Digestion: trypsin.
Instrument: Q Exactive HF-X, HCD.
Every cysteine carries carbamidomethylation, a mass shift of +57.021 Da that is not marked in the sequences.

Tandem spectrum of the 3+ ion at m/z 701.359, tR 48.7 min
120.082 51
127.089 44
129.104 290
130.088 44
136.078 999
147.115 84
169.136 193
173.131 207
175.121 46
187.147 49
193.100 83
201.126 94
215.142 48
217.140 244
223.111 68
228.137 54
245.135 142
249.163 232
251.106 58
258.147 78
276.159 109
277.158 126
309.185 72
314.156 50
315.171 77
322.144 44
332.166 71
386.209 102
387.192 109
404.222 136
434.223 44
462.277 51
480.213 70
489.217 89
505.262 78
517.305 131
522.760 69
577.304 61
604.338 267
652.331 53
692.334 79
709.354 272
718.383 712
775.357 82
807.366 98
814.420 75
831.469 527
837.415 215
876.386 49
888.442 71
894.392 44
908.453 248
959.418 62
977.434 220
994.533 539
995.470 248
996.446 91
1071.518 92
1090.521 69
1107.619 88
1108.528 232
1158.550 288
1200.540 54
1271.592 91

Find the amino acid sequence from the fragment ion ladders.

The precursor at m/z 701.359 with charge 3+ has a neutral mass of 2101.055 Da.

Starting from water plus a proton (19.018), the y series reads from the C-terminus:
y1 147.115: +128.097 = K
y2 276.159: +129.044 = E
y3 404.222: +128.063 = Q
y4 517.305: +113.083 = L/I
y5 604.338: +87.033 = S
y6 718.383: +114.045 = N
y7 831.469: +113.086 = L/I
y8 994.533: +163.064 = Y
y9 1107.619: +113.086 = L/I
From: last y ion; to: whole peptide (MH+); difference: 994.44 = a stretch of undetermined residues

Beginning at a proton (1.007), read the b ions from the N-terminus:
b 462.277: +461.270 = a stretch of undetermined residues
b 577.304: +115.027 = D
b 692.334: +115.030 = D
b 807.366: +115.032 = D
b 894.392: +87.026 = S
b 1108.528: +214.136 = a gap (could be L/I + T, in either order)
b 1271.592: +163.064 = Y

Joining the ladders at b 894.392 and y 1107.619: 101.06 = T

The steps fix <gap 461.270>DDDSTLYLNSLQEK, where a mass stands for residues that they leave open. Mass does not tell L from I, so L stands for either.

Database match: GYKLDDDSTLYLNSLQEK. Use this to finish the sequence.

- GYKL: calculated 461.264, observed 461.270
The peptide's calculated mass is 2101.022 Da.

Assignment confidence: 99%
Peak assignments: y1 = 147.115 | y2 = 276.159 | y3 = 404.222 | y4 = 517.305 | y5 = 604.338 | y6 = 718.383 | y7 = 831.469 | y8 = 994.533 | y9 = 1107.619 | b4 = 462.277 | b5 = 577.304 | b6 = 692.334 | b7 = 807.366 | b8 = 894.392 | b10 = 1108.528 | b11 = 1271.592 | y1-H2O = 129.104 | y1-NH3 = 130.088 | y2-H2O = 258.147 | y3-H2O = 386.209 | y3-NH3 = 387.192 | b3-NH3 = 332.166 | b8-H2O = 876.386 | b9-H2O = 977.434 | b9-H2O++ = 489.217 | b10-H2O = 1090.521 | a2 = 193.100 | int. SL-CO = 173.131 | int. TL-CO = 187.147 | int. SL = 201.126 | int. TL = 215.142 | int. LN = 228.137 | int. LY-CO = 249.163 | int. LY = 277.158 | int. LNS = 315.171 | imm Y = 136.078
Apparently also in the isolation window: IMSYAQGFAQMR [z=2] - y1 = 175.121 | b2 = 245.135 | y3 = 434.223 | y4 = 505.262 | y5 = 652.331 | y6 = 709.354 | y7 = 837.415 | y8 = 908.453 | y9 = 1071.518 | y10 = 1158.550